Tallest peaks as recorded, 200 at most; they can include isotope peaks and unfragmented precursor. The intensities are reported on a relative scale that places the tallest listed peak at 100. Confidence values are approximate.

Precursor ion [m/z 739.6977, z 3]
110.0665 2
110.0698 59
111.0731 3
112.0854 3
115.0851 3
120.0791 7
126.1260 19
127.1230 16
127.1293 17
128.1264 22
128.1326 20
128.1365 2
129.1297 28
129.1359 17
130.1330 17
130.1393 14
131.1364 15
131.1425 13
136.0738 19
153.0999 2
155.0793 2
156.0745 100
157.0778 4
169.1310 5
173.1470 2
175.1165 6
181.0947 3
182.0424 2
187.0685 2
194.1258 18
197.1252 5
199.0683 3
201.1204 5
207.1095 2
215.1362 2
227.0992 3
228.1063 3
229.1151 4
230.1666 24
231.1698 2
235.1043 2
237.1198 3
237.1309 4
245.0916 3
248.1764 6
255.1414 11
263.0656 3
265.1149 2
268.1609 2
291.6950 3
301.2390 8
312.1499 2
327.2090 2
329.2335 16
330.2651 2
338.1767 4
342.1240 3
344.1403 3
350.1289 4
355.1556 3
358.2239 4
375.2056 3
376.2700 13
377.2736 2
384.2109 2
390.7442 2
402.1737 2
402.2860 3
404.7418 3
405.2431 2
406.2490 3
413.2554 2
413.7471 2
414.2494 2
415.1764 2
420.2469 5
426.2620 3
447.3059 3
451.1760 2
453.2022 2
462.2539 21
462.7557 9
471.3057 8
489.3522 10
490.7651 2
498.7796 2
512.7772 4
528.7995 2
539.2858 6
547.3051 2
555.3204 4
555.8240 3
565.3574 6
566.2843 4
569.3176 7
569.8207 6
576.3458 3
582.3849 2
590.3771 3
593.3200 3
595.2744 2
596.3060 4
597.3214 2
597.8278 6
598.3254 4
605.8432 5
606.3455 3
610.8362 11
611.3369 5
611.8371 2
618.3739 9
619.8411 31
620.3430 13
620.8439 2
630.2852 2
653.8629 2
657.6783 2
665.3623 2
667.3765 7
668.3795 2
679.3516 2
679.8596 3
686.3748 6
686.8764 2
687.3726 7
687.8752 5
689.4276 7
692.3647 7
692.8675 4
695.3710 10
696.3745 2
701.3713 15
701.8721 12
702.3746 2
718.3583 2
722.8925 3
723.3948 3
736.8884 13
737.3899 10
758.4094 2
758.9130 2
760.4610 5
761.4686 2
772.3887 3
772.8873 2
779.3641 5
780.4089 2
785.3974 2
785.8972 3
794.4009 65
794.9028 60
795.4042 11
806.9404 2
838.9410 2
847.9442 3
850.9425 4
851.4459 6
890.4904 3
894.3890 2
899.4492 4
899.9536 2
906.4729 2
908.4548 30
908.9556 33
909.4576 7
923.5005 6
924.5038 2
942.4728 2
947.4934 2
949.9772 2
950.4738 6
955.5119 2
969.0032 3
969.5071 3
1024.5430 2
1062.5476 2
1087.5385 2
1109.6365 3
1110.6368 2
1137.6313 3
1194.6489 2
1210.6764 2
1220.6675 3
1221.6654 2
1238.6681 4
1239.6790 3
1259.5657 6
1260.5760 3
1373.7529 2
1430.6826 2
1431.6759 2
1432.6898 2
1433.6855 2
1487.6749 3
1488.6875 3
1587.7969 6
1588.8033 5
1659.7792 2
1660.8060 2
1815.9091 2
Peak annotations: y1 = 156.07, y2 = 255.14, y3 = 402.17, y5 = 630.29, b1 = 329.23, b3 = 582.38, b3^2+ = 291.70, b5^2+ = 404.74, b6 = 923.50, b6^2+ = 462.25, b7 = 1024.54, b7^2+ = 512.78, b8 = 1137.63, b8^2+ = 569.32, b9 = 1238.67, b9^2+ = 619.84, b10^2+ = 701.37, b11^2+ = 736.89, b12 = 1587.80, b12^2+ = 794.40, b13^2+ = 850.94, b14 = 1815.91, b14^2+ = 908.45, y2-H2O = 237.13, y3-CH4SO = 338.18, y4-CH4SO = 453.20, y5-CH4SO = 566.28, b3-NH3 = 565.36, b6-NH3 = 906.47, b9-H2O = 1220.67, b9-H2O^2+ = 610.84, b10-H2O^2+ = 692.36, b12-H2O^2+ = 785.40, b14-H2O^2+ = 899.45, a1 = 301.24, a8 = 1109.64, a9 = 1210.68, precursor-CH4SO^3+ = 718.36, internal-AD = 187.07, internal-TL-H2O = 197.13, internal-DL-CO = 201.12, internal-YA-CO = 207.11, internal-TL = 215.14, internal-PE = 227.10, internal-DL = 229.12, internal-YA = 235.10, internal-TY-CO = 237.12, internal-DM[Oxidation] = 263.07, internal-TY = 265.11, internal-PED = 342.12, internal-DLD = 344.14, internal-YAD = 350.13, internal-ADLD = 415.18, internal-TYAD = 451.18, internal-PRPED = 595.27, imm. H = 110.07, imm. R-NH3 = 112.09, imm. Y = 136.07, tag ion = 230.17, reporter = 126.13, reporter = 127.12, reporter = 127.13, reporter = 128.13, reporter = 128.13, reporter = 128.14, reporter = 129.13, reporter = 129.14, reporter = 130.13, reporter = 130.14, reporter = 131.14, reporter = 131.14, imm. H isotope = 111.07, y1 isotope = 157.08, tag ion isotope = 231.17, b5^2+ isotope = 405.24, b6^2+ isotope = 462.76, b8^2+ isotope = 569.82, b9-H2O^2+ isotope = 611.34, b9-H2O^2+ 2nd isotope = 611.84, b9^2+ isotope = 620.34, b9^2+ 2nd isotope = 620.84, b10-H2O^2+ isotope = 692.87, b10^2+ isotope = 701.87, b10^2+ 2nd isotope = 702.37, b11^2+ isotope = 737.39, b12-H2O^2+ isotope = 785.90, b12^2+ isotope = 794.90, b12^2+ 2nd isotope = 795.40, b13^2+ isotope = 851.45, b14-H2O^2+ isotope = 899.95, b14^2+ isotope = 908.96, b14^2+ 2nd isotope = 909.46, b6 isotope = 924.50, a8 isotope = 1110.64, b9-H2O isotope = 1221.67, b9 isotope = 1239.68, b12 isotope = 1588.80
Proposed peptides:
- [TMT6plex]-VPRPEDTLTYADLDM[Oxidation]VH (99%)
Chemical formula: C94[13C]4H154N23[15N]O32S | Share of listed intensity explained: 74% | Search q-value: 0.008 | Neutral mass: 2216.071 Da

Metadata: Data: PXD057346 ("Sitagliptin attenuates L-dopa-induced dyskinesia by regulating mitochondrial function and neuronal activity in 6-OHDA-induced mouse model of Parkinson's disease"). The analysed material came from Mus musculus. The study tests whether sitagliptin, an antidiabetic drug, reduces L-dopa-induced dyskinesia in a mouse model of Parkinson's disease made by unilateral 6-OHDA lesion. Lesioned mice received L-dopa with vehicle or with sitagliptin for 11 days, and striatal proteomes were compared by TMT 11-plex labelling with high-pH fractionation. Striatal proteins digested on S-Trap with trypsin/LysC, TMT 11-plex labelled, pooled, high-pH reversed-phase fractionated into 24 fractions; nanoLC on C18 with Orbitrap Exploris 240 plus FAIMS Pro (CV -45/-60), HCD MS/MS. Sample details: run type: fraction series; material: striatum; mixed conditions: vehicle + L-dopa and sitagliptin + L-dopa; fraction: fraction 11. The digest was prepared with trypsin. The mass spectrometer used was Orbitrap Exploris 240, with HCD as the fragmentation method.